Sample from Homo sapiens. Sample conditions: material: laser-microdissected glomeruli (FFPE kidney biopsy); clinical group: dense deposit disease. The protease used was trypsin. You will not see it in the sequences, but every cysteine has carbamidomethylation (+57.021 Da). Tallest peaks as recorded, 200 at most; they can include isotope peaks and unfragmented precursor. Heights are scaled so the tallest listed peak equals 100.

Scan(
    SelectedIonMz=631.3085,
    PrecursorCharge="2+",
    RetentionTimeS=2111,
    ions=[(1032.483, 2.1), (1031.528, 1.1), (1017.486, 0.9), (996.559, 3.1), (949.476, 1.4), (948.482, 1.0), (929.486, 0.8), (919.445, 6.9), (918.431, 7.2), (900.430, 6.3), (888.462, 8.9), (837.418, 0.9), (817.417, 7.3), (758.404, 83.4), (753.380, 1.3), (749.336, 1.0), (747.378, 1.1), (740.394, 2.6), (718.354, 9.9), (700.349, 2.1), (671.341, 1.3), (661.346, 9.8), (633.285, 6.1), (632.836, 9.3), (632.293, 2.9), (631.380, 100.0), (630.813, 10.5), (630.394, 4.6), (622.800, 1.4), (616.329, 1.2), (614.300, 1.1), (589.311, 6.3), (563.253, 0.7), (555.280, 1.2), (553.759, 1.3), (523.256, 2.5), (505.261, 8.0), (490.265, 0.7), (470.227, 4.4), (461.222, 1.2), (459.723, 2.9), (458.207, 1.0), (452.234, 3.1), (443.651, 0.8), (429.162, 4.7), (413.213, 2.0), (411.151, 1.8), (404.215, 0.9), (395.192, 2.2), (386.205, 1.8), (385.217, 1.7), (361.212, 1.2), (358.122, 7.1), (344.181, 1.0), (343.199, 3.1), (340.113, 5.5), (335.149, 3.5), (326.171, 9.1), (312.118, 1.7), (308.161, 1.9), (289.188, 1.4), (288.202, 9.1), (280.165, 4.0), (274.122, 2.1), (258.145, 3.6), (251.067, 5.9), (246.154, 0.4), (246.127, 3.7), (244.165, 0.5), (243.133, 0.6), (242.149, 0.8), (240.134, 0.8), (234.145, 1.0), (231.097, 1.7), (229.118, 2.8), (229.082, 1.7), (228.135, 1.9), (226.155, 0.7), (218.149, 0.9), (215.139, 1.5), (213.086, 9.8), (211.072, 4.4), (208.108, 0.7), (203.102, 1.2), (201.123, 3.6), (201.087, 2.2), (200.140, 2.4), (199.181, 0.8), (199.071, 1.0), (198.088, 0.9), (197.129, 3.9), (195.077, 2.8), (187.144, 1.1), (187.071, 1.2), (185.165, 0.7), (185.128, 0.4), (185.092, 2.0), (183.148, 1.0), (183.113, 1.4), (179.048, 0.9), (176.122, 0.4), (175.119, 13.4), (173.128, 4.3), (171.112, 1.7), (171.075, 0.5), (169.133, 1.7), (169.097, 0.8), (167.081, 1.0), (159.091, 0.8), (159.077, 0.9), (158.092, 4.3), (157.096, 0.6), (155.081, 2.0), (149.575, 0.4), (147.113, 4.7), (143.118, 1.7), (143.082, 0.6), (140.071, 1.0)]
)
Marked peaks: y1 at 147.11 | y2 at 218.15 | y3 at 289.19 | y4 at 404.22 | y5 at 505.26 | y7 at 661.35 | y8 at 758.40 | y9 at 918.43 | y9(2+) at 459.72 | y10 at 1031.53 | b2 at 231.10 | b3 at 344.18 | y2-H2O at 200.14 | y2-NH3 at 201.12 | y4-H2O at 386.21 | y8-H2O at 740.39 | y9-H2O at 900.43 | b2-H2O at 213.09 | b3-H2O at 326.17 | a2 at 203.10 | precursor-NH3(2+) at 622.80 | internal AA at 143.08 | internal PG at 155.08 | internal GV at 157.10 | internal DA-CO at 159.08 | internal DA at 187.07 | internal TL-CO at 187.14 | internal TL-H2O at 197.13 | internal TL at 215.14 | internal GVT-H2O at 240.13 | internal LC-CO at 246.13 | internal GVT at 258.15 | internal LC at 274.12 | internal PGVTD at 470.23
Peptide: ETLCPGVTDAAK (high)
Monoisotopic mass: 1260.6020 Da
Intensity explained: 37%
Bond coverage: 9 of 11
Protein match: Collagen alpha-3(VI) chain (COL6A3, P12111)
Residues: 1822-1833
Taxon: Homo sapiens
Cleavage: one end was not made by the enzyme